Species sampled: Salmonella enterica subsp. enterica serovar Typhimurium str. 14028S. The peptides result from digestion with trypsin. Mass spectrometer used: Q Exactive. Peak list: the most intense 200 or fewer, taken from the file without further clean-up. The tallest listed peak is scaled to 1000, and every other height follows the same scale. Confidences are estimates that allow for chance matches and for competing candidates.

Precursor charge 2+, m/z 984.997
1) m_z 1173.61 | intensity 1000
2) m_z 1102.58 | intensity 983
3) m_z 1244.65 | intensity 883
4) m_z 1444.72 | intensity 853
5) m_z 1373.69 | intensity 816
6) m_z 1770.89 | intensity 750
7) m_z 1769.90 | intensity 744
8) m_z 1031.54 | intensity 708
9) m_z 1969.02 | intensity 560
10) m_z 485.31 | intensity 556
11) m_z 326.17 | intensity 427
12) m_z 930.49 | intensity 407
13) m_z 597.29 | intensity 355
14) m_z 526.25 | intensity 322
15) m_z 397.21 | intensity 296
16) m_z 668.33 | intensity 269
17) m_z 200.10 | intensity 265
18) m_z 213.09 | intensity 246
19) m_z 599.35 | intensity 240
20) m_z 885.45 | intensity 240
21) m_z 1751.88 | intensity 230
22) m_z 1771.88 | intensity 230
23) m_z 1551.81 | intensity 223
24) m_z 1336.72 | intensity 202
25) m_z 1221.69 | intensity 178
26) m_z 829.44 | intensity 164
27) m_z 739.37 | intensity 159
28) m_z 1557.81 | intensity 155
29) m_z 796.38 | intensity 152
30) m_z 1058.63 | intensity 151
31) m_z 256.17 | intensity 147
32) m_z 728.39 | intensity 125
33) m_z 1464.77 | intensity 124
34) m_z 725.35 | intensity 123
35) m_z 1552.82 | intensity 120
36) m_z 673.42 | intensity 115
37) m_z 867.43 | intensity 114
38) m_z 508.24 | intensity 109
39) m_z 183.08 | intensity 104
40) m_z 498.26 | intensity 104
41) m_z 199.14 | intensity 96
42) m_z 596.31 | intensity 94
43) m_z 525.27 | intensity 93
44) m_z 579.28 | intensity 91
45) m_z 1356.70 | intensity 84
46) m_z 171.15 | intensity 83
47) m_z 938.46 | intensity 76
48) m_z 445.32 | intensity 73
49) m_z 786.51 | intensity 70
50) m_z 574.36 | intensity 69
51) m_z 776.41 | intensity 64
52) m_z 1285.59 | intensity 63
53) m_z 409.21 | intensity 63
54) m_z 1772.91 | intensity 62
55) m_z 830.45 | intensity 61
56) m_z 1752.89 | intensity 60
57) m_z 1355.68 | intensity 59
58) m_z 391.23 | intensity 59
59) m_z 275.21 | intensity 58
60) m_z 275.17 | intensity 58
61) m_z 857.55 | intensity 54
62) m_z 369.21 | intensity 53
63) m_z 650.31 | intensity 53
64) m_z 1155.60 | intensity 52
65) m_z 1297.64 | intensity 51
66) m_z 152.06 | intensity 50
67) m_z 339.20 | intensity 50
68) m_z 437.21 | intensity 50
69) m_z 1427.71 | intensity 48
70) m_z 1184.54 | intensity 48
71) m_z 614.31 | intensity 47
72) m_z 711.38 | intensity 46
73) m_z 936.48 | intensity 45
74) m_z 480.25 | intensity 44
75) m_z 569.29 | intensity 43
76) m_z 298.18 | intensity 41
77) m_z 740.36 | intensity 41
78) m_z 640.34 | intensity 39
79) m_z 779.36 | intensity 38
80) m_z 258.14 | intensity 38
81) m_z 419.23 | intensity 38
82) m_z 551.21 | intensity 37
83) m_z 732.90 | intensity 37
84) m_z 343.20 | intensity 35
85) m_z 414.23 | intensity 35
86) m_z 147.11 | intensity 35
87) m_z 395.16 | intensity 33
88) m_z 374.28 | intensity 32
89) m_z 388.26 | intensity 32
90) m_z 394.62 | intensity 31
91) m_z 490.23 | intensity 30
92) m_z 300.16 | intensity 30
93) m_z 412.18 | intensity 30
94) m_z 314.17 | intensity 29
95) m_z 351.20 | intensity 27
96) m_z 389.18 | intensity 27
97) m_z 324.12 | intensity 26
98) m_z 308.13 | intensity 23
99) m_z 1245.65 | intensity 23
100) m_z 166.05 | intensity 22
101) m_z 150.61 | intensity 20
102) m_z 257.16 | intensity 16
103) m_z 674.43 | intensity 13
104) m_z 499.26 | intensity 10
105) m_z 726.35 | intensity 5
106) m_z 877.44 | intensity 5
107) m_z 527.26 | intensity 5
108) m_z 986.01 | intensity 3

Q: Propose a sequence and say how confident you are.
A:
1. AQPDLAEAAATTTENPLQK | 99%

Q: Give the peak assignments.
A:
ion	m/z
y1	147.11
b2-NH3	183.08
b2	200.10
int(PD)	213.09
y2-H2O	257.16
y2-NH3	258.14
y2	275.17
int(DLA)	300.16
int(LAE)	314.17
int(PDL)	326.17
int(PLQ)	339.20
y3	388.26
b4-NH3	395.16
int(PDLA)	397.21
b4	412.18
y4	485.31
b5-NH3	508.24
b5	525.27
int(PDLAE)	526.25
int(PDLAE) 13C	527.26
b6-NH3	579.28
b6	596.31
int(PDLAEA)	597.29
y5	599.35
y12-NH3²⁺	614.31
b7	725.35
b7 13C	726.35
y6	728.39
b8-NH3	779.36
b8	796.38
y7	829.44
b9	867.43
y17²⁺	885.45
y8	930.49
b10	938.46
y9	1031.54
y10	1102.58
y11-H2O	1155.60
y11	1173.61
y12	1244.65
y12 13C	1245.65
y13-H2O	1355.68
y13	1373.69
y14-NH3	1427.71
y14	1444.72
y15	1557.81
y17-H2O	1751.88
y17-H2O 13C	1752.89
y17	1769.90
y17 13C	1770.89
y17 13C2	1771.88

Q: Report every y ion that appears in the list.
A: y1, y2, y3, y4, y5, y6, y7, y8, y9, y10, y11, y12, y13, y14, y15 and y17.

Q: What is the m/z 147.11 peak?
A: m/z 147.11 represents y1, namely the last residue (K), charge 1+.

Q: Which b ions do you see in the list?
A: b2, b4, b5, b6, b7, b8, b9 and b10.